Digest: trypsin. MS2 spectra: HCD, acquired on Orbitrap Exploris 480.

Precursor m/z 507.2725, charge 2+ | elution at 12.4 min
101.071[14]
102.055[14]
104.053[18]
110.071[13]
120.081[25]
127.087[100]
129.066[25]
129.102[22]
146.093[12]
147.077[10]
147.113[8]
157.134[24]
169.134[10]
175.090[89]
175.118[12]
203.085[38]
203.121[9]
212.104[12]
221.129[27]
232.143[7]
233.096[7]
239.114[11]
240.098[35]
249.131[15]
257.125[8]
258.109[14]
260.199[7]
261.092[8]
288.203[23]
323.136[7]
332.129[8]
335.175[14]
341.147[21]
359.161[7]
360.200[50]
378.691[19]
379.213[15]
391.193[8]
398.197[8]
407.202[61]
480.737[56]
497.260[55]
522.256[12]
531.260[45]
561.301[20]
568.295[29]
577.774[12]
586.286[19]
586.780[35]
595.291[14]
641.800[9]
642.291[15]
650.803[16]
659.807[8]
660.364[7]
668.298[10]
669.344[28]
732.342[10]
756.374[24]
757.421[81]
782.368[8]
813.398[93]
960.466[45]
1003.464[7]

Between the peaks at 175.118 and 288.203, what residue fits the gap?
The peaks are 113.085 apart, matching leucine or isoleucine (L/I) with residue mass 113.084.

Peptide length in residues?
It contains 9 residues.

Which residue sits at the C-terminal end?
Residue: arginine (R).

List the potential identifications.
QQPVASDLR
Confidence: 99%
Alternative assignments: -

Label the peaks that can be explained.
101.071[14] a1
102.055[14] ?
104.053[18] ?
110.071[13] ?
120.081[25] ?
127.087[100] ?
129.066[25] ?
129.102[22] ?
146.093[12] ?
147.077[10] ?
147.113[8] ?
157.134[24] ?
169.134[10] ?
175.090[89] ?
175.118[12] y1
203.085[38] ?
203.121[9] ?
212.104[12] ?
221.129[27] ?
232.143[7] ?
233.096[7] ?
239.114[11] b2-H2O
240.098[35] b2-NH3
249.131[15] ?
257.125[8] b2
258.109[14] ?
260.199[7] ?
261.092[8] ?
288.203[23] y2
323.136[7] ?
332.129[8] ?
335.175[14] ?
341.147[21] ?
359.161[7] ?
360.200[50] ?
378.691[19] ?
379.213[15] y7++
391.193[8] ?
398.197[8] ?
407.202[61] ?
480.737[56] ?
497.260[55] ?
522.256[12] ?
531.260[45] ?
561.301[20] y5
568.295[29] ?
577.774[12] ?
586.286[19] ?
586.780[35] ?
595.291[14] ?
641.800[9] ?
642.291[15] ?
650.803[16] ?
659.807[8] ?
660.364[7] y6
668.298[10] ?
669.344[28] ?
732.342[10] ?
756.374[24] ?
757.421[81] y7
782.368[8] ?
813.398[93] ?
960.466[45] ?
1003.464[7] ?
Another precursor seems to contribute: AMEQTFGSTAHGAGR, charge 3, m/z 507.57; its peaks: b2 203.09, y2 232.14, b3 332.13, y4 360.20, y5 497.26, y6 568.30, y7 669.34, y8 756.37, y9 813.40, y10 960.47